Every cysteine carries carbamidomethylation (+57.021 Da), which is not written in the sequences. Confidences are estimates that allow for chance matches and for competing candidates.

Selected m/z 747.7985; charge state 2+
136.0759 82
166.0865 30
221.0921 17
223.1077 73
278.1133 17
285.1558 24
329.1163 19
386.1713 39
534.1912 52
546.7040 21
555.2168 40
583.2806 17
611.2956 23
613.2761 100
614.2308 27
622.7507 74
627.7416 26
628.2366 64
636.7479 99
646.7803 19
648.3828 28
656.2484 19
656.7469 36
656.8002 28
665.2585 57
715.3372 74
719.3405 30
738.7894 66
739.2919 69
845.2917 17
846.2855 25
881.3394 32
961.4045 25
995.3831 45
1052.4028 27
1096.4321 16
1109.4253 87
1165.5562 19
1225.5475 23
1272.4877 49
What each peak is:
136.0759,immonium Y
166.0865,y1
221.0921,int. GY
223.1077,y2
278.1133,int. YN
386.1713,y3
534.1912,b4
546.7040,b10-NH3(2+)
555.2168,b10(2+)
627.7416,b11-H2O(2+)
628.2366,b11-NH3(2+)
636.7479,b11(2+)
656.2484,b12-H2O(2+)
656.7469,b12-NH3(2+)
665.2585,b12(2+)
738.7894,prec-H2O(2+)
739.2919,prec-NH3(2+)
881.3394,b7
961.4045,y9
995.3831,b8
1052.4028,b9
1109.4253,b10
1272.4877,b11
Call: GCCRPSYNGGYGF (firm)
Calculated mass: 1493.5816 Da
Precursor error: +0.6 ppm
Intensity explained: 66%
Bonds covered: 7 of 12
Observed mass: 1493.582 Da
Order not fixed by the main ion series: G1-R4, P5-Y7

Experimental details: Recorded for this sample: run type: standard. Peptide fragmentation: HCD. Material: synthetic peptides.